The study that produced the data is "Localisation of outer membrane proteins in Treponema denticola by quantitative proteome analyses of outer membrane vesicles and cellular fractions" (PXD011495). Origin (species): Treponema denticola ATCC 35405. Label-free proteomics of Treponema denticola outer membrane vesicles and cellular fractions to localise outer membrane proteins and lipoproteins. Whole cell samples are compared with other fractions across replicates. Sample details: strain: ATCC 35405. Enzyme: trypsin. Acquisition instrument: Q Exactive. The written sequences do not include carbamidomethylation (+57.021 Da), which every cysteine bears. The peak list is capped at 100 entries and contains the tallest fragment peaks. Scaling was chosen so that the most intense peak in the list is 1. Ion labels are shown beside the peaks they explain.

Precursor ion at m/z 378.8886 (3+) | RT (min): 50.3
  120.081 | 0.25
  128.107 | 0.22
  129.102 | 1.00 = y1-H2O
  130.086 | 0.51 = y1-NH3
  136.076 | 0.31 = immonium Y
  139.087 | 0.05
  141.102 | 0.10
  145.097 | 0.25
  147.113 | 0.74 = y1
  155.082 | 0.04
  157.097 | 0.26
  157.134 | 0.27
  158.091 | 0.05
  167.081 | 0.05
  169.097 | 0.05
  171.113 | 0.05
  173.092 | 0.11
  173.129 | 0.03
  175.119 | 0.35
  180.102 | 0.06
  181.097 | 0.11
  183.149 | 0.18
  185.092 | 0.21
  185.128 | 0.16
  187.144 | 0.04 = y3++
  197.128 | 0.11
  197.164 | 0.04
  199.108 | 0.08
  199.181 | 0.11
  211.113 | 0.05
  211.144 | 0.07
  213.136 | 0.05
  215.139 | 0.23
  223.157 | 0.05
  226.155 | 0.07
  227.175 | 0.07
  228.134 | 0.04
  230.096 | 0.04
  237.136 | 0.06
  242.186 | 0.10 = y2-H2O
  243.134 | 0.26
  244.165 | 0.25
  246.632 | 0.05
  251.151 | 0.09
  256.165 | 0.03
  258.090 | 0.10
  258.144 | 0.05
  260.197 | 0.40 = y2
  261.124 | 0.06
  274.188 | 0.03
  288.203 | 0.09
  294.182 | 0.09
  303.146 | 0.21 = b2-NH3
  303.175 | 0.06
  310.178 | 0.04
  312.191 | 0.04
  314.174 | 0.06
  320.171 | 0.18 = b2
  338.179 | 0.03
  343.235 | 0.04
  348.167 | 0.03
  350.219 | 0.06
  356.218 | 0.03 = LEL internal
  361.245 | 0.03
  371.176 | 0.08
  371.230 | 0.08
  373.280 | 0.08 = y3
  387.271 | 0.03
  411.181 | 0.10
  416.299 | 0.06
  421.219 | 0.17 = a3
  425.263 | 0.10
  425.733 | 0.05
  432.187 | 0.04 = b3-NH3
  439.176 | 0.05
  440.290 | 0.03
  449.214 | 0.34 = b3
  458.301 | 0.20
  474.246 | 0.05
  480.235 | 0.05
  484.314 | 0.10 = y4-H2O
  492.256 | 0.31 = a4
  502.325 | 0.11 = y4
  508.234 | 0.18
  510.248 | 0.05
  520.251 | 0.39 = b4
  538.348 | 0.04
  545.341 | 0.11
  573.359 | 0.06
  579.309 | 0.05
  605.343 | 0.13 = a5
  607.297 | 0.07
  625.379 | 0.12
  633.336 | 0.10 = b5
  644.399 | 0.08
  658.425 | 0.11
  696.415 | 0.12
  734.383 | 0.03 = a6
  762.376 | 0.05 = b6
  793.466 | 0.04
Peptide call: YREALELIK (confidence 0.99)
Modifications: none | Molecular formula: C52H87N13O15 | Calculated monoisotopic mass: 1133.6445 Da | Error: -0.4 ppm | Explained intensity: 42% | Cleavages seen: 7 of 8 | Organism: Treponema denticola | Stretches of unproven order: Y1-R2